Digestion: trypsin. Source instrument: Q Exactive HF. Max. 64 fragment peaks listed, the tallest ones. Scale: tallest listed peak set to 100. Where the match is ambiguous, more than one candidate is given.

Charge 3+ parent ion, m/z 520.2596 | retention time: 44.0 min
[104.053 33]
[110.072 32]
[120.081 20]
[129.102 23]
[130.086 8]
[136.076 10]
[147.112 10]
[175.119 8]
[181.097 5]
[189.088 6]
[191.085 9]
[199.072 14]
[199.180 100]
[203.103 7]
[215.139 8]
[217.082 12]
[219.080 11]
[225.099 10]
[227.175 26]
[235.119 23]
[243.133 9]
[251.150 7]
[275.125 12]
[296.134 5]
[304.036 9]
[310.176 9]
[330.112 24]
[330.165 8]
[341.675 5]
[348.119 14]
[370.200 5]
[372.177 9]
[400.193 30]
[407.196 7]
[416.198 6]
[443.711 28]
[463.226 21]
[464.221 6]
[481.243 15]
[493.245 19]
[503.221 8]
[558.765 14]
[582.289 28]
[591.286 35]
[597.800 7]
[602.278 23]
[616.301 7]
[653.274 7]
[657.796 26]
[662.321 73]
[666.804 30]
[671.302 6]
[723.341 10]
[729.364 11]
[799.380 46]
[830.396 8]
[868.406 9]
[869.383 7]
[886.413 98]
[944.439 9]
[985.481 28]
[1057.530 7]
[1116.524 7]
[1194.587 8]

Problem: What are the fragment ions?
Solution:
| m/z | ion |
|---|---|
| 175.12 | y1+ |
| 463.23 | y4+ |
| 591.29 | y5+ |
| 662.32 | y6+ |
| 799.38 | y7+ |
| 400.19 | y7++ |
| 886.41 | y8+ |
| 443.71 | y8++ |
| 985.48 | y9+ |
| 493.25 | y9++ |
| 1116.52 | y10+ |
| 558.77 | y10++ |
| 602.28 | y11++ |
| 666.80 | y12++ |
| 723.34 | y13++ |
| 227.18 | b2+ |
| 868.41 | y8-H2O+ |
| 869.38 | y8-NH3+ |
| 657.80 | y12-H2O++ |
| 199.18 | a2+ |
| 189.09 | internal-ES-CO |
| 191.09 | internal-SM-CO |
| 199.07 | internal-ES-H2O |
| 215.14 | internal-IE-CO |
| 217.08 | internal-ES |
| 219.08 | internal-SM |
| 225.10 | internal-SH |
| 243.13 | internal-IE |
| 296.13 | internal-SHA |
| 330.17 | internal-IES |
| 104.05 | immonium M |
| 110.07 | immonium H |

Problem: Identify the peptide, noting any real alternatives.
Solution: IIESMVSHAQSSNR
Certainty: 99%
Likely also present: MPHHINTFTGNYK, 3+, precursor 520.59. Ions: y1+ 147.11, y2+ 310.18, y4+ 481.24, b4+ 503.22, y5+ 582.29, b5+ 616.30, y9+ 1057.53, y10+ 1194.59